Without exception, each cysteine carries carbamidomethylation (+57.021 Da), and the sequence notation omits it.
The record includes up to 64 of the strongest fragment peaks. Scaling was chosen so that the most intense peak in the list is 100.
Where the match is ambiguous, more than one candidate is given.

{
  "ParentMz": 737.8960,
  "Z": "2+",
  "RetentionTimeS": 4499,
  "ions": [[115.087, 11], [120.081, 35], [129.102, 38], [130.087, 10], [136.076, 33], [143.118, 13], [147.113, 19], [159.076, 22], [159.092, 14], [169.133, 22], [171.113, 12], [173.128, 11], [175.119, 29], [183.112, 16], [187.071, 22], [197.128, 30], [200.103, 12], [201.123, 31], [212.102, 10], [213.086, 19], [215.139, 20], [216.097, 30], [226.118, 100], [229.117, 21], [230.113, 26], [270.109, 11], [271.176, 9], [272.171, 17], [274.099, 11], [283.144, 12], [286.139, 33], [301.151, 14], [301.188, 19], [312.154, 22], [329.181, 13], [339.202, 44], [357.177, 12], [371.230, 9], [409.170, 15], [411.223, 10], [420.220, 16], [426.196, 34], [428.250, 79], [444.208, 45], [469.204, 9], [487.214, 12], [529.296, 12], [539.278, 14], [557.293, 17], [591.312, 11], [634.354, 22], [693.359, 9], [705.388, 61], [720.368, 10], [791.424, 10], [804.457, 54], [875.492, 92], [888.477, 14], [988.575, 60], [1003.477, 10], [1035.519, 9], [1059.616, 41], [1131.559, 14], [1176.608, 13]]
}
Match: GETQALAVATLGTSR 0.99
Modified residues: none; Chemical formula: C61H107N19O23; Theoretical neutral mass: 1473.7787 Da; Precursor mass error: -0.9 ppm; Measured neutral mass: 1473.777 Da; Order not fixed by the main ion series: G1-E2, T3-Q4, T10-L11, G12-S14
What each peak is: 875.492 y(9), 705.388 y(7), 988.575 y(10), 804.457 y(8), 1059.616 y(11), 175.119 y(1), 187.071 b(2), 159.076 a(2), 634.354 y(6), 420.220 y(4), 301.151 internal TQA, 487.214 b(5), 270.109 b(3)-H2O, 469.204 b(5)-H2O

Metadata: Protease for the digest: trypsin. Instrument: Q Exactive Plus, HCD.